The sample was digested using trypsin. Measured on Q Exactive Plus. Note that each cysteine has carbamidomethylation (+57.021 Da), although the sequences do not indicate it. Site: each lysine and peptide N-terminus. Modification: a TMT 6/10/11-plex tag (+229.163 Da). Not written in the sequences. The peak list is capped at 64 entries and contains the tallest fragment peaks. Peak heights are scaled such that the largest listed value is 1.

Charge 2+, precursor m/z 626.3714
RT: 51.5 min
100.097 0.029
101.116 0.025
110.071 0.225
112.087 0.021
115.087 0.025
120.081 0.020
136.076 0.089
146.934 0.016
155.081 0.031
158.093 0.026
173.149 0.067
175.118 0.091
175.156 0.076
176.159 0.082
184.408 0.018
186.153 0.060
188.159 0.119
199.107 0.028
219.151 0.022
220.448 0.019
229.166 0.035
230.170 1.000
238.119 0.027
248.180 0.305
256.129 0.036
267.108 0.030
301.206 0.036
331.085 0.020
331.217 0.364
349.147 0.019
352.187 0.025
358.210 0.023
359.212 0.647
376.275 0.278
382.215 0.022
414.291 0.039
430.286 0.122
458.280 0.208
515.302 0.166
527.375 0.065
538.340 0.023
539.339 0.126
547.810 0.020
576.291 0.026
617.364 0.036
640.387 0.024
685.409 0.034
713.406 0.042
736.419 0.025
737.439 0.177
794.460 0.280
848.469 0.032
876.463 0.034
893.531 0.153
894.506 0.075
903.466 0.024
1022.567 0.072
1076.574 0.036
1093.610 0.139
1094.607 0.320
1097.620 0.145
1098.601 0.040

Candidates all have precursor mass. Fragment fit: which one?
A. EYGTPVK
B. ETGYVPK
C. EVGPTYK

C (EVGPTYK). Tally of matched b and y ions: 4 for A, 4 for B and 11 for C.

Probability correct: 0.99
Assignments: 376.275 is y1, 539.339 is y2, 640.387 is y3, 737.439 is y4, 794.460 is y5, 893.531 is y6, 359.212 is b1, 458.280 is b2, 515.302 is b3, 713.406 is b5, 876.463 is b6, 331.217 is a1, 430.286 is a2, 685.409 is a5, 848.469 is a6, 617.364 is p-18^2, 155.081 is int(GP), 199.107 is int(PT), 238.119 is int(GPT-18), 256.129 is int(GPT), 136.076 is imm(Y), 230.170 is whole tag